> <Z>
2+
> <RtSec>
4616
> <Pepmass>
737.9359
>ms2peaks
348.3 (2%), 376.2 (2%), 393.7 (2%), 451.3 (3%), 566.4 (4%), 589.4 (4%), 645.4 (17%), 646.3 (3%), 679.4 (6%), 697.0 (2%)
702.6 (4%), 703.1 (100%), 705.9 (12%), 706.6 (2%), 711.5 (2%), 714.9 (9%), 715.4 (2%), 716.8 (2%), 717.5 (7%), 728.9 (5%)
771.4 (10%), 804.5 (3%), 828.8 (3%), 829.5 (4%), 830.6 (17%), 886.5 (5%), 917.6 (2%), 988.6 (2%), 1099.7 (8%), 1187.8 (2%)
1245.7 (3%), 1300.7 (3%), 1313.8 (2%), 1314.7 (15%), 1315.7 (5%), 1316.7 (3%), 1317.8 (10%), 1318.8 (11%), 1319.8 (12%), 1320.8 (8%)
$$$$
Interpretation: [TMTpro]-AGGVGSAIAQALR
P(correct): 90%
Backbone bonds with an ion: 8 of 12
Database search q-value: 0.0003
From protein: 1-deoxy-D-xylulose-5-phosphate synthase (dxs, A0A291QIA1)
Position in protein: 563-575
Marked peaks:
348.3	a1
376.2	b1
589.4	b4
715.4	b6-H2O
728.9	precursor-H2O(2+)
804.5	b7
829.5	y8
886.5	y9
917.6	b8
988.6	b9
1099.7	y12
1187.8	b11
1300.7	b12

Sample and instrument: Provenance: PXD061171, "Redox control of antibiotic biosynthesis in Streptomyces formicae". Organism of origin: Streptomyces formicae. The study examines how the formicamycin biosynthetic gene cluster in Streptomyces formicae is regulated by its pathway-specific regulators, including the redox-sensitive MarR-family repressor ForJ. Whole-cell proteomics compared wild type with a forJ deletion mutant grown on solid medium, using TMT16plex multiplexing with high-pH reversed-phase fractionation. Sample details: material: whole-cell biomass; medium: SFM agar; time: 5 days growth. The peptides result from digestion with trypsin. Mass spectrometer Orbitrap Eclipse, fragmentation CID. Fragment m/z values are accurate only to about 0.5.